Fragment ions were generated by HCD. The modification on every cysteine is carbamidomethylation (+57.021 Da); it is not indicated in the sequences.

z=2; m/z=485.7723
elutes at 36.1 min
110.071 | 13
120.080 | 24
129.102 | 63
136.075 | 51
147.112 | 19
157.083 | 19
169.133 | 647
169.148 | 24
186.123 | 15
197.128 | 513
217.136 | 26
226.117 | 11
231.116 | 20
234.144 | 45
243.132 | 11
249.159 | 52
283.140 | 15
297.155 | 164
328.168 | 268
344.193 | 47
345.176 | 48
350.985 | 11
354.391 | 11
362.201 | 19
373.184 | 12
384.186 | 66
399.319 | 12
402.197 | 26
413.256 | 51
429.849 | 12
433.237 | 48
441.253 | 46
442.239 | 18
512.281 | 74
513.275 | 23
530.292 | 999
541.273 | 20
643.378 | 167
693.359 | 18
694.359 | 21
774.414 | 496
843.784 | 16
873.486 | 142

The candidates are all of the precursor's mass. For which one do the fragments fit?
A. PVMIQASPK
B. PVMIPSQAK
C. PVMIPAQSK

C
Matched b and y ions by option: 8 for A, 9 for B and 11 for C.

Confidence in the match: 0.99
Fragment ions: 129.102 = y1-H2O | 147.112 = y1 | 169.133 = a2 | 197.128 = b2 | 231.116 = int(VM) | 234.144 = y2 | 297.155 = int(PAQ) | 328.168 = b3 | 344.193 = y3-H2O | 345.176 = y3-NH3 | 362.201 = y3 | 384.186 = int(PAQS) | 413.256 = a4 | 433.237 = y4 | 441.253 = b4 | 512.281 = y5-H2O | 530.292 = y5 | 643.378 = y6 | 774.414 = y7 | 873.486 = y8